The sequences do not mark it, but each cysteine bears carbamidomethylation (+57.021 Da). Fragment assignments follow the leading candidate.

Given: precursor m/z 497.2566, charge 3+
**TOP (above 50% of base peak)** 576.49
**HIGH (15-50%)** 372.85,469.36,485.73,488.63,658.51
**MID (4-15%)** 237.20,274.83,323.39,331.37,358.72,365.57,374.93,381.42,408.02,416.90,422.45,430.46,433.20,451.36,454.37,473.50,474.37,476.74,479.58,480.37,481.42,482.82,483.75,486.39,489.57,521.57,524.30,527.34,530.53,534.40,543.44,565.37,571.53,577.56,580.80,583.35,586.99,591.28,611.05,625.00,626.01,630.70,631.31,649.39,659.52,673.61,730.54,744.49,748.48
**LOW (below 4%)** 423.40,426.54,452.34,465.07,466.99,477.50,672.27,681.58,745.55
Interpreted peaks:
- b4, 433.20
- y8(2+) or b8(2+), 416.90
- y6 or b6, 658.51
Match: TPHPPQSSQGPTQK - fairly high, 90%
Mods: none
Molecular formula: C63H100N20O22
Share of listed intensity explained: 5%
Bond coverage: 1 of 13
Taxon: Mus musculus
Neutral mass: 1488.748 Da

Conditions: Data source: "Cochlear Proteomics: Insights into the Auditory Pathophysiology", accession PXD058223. Organism of origin: Mus musculus. Cochlear proteomes of adult mice with normal hearing and with noise-induced hearing loss (after 130 dB SPL white noise) were compared, with neonatal mice as a third group. The aim was to find proteins and pathways linked to hearing loss and regeneration. Digested with trypsin. Peptides were fragmented with CID and the spectra were recorded on LTQ Orbitrap Velos. Expect fragment mass errors of up to 0.5 m/z.